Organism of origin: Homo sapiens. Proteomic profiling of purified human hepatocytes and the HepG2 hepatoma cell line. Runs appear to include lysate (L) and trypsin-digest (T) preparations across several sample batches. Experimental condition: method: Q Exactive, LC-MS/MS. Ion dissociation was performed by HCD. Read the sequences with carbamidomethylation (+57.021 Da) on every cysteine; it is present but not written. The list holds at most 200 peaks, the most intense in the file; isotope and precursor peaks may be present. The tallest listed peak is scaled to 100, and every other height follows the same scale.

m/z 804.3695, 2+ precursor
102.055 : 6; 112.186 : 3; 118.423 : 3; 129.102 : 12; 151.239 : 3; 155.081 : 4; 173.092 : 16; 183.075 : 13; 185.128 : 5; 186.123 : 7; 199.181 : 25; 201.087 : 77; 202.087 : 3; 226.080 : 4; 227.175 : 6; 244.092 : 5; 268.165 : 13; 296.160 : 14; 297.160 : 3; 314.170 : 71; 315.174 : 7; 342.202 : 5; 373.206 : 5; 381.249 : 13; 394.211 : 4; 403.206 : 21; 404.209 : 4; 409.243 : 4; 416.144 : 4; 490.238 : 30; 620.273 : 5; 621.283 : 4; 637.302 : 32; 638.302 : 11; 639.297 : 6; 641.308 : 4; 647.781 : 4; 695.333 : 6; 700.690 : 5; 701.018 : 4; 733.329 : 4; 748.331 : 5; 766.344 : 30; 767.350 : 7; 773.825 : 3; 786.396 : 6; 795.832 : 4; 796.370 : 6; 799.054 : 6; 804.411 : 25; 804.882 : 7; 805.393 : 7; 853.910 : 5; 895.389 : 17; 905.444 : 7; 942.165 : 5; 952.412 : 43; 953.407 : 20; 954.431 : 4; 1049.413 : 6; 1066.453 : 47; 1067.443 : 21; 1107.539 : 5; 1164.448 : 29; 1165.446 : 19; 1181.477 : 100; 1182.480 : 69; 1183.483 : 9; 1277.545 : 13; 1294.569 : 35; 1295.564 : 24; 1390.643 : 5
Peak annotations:
403.206,y4
490.238,y5
637.302,y6
766.344,y7
895.389,y8
952.412,y9
1066.453,y10
1181.477,y11
1294.569,y12
647.781,y12 2+
201.087,b2
314.170,b3
620.273,y6-NH3
748.331,y7-H2O
1049.413,y10-NH3
1164.448,y11-NH3
1277.545,y12-NH3
1390.643,y13-NH3
183.075,b2-H2O
296.160,b3-H2O
409.243,b4-H2O
639.297,b6-NH3
695.333,b7-H2O
102.055,a1
173.092,a2
185.128,internal AL
199.181,internal LI-CO
227.175,internal LI
342.202,internal LID
315.174,b3 M+1
404.209,y4 M+1
638.302,y6 M+1
767.350,y7 M+1
1165.446,y11-NH3 M+1
1182.480,y11 M+1
1183.483,y11 M+2
1295.564,y12 M+1
Possible peptides:
1. EALIDNGEEFSGRGN (secure, 99%)
Formula: C66H102N20O27; Calculated mass: 1606.7223 Da; Protein match: Cytochrome P450 2C8 (CYP2C8, P10632); Precursor neutral mass: 1606.724 Da